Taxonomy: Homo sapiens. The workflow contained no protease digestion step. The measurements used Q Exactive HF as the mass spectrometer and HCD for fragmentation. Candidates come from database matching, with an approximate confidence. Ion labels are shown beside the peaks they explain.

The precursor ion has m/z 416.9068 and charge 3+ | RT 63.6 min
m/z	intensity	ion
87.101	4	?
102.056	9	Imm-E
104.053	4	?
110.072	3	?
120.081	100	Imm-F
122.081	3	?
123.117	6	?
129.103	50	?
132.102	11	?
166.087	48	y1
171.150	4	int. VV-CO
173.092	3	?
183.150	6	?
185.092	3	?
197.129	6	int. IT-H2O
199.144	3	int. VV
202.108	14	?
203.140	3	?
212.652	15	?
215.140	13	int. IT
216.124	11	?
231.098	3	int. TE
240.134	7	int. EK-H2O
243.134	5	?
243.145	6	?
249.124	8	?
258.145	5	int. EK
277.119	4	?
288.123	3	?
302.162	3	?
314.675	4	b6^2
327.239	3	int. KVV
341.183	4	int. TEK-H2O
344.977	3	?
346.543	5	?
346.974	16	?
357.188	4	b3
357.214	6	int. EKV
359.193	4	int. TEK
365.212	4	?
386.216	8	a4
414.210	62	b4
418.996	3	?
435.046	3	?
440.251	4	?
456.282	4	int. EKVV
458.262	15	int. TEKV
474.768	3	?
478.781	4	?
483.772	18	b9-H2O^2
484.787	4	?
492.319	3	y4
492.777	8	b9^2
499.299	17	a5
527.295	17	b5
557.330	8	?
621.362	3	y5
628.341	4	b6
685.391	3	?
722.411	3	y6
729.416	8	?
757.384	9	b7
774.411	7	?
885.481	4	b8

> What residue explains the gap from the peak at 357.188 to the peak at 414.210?
Subtraction gives 57.022, which matches the residue mass of glycine (G) (57.021).

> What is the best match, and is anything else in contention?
{"REAGITEKVVF": "secure, 99%"}

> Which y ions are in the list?
y1, y4, y5 and y6.

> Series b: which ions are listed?
b3, b4, b5, b6, b7, b8 and b9.

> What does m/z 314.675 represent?
m/z 314.675 represents b6^2, namely the first 6 residues (REAGIT), charge 2+.